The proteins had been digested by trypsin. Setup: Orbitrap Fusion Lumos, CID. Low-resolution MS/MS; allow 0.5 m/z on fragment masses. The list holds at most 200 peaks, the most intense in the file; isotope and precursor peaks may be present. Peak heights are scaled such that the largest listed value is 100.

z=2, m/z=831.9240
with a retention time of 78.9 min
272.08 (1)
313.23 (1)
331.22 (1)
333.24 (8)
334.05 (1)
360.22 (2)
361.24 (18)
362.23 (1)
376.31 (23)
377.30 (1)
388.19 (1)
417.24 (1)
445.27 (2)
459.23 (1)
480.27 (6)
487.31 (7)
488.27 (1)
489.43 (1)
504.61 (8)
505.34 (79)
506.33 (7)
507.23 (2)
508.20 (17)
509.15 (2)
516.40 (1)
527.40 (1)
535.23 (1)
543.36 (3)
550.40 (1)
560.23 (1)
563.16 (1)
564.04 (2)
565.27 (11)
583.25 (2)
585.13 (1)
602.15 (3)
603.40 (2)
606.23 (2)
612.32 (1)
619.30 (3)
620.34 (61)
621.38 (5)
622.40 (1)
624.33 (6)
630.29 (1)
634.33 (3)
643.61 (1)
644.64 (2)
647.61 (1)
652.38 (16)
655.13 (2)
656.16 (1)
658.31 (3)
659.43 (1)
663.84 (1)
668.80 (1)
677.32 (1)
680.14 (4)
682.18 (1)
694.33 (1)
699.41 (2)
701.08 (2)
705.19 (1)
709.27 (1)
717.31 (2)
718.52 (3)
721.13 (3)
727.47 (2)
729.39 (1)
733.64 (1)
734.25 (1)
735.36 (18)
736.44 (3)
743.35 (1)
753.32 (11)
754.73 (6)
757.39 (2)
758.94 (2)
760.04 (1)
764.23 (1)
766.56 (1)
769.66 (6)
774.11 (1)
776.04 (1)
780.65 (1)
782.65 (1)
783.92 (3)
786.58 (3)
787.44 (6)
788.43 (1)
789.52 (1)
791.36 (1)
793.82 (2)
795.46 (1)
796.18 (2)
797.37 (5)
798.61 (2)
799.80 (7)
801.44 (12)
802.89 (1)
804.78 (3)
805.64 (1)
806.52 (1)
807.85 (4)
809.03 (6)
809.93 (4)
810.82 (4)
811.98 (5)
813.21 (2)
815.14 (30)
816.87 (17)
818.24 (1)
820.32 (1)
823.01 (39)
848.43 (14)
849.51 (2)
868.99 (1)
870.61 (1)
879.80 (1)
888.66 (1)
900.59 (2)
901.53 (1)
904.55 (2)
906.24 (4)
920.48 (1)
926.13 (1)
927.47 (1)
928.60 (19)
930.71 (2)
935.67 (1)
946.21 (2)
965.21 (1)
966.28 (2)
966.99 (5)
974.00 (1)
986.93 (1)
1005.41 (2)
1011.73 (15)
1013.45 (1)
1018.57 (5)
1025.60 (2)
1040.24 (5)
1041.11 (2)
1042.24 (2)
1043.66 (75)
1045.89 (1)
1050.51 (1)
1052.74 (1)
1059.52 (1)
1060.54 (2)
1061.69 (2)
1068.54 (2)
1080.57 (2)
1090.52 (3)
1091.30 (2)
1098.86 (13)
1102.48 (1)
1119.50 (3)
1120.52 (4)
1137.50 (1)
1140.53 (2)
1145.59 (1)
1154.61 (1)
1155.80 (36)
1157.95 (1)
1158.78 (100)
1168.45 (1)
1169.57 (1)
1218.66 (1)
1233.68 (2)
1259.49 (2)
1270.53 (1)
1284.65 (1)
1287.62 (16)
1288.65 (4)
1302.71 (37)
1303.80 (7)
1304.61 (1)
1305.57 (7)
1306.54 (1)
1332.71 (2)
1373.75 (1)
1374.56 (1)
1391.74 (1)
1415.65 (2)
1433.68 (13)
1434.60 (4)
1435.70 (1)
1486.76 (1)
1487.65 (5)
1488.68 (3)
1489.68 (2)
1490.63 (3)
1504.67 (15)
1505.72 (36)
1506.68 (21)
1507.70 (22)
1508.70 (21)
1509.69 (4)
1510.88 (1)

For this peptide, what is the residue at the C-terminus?
Lysine, i.e. K.

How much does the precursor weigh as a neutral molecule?
The m/z less the proton mass (1.00728), all multiplied by 2, is 1661.833 Da.

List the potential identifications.
(tmt)-MFGSYLDDEK(tmt)
Conf.: 99%

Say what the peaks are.
333.24 -> a1 | 361.24 -> b1 | 362.23 -> b1 M+1 | 376.31 -> y1 | 377.30 -> y1 M+1 | 480.27 -> a2 | 487.31 -> y2-18 | 488.27 -> y2-18 M+1 | 505.34 -> y2 | 508.20 -> b2 | 509.15 -> b2 M+1 | 565.27 -> b3 | 620.34 -> y3 | 621.38 -> y3 M+1 | 624.33 -> a4 | 634.33 -> b4-18 | 652.38 -> b4 | 717.31 -> y4-18 | 735.36 -> y4 | 736.44 -> y4 M+1 | 787.44 -> a5 | 797.37 -> b5-18 | 815.14 -> b5 | 823.01 -> parent-18(2+) | 848.43 -> y5 | 849.51 -> y5 M+1 | 928.60 -> b6 | 1011.73 -> y6 | 1043.66 -> b7 | 1080.57 -> y7-18 | 1098.86 -> y7 | 1140.53 -> b8-18 | 1155.80 -> y8 | 1158.78 -> b8 | 1287.62 -> b9 | 1288.65 -> b9 M+1 | 1302.71 -> y9 | 1303.80 -> y9 M+1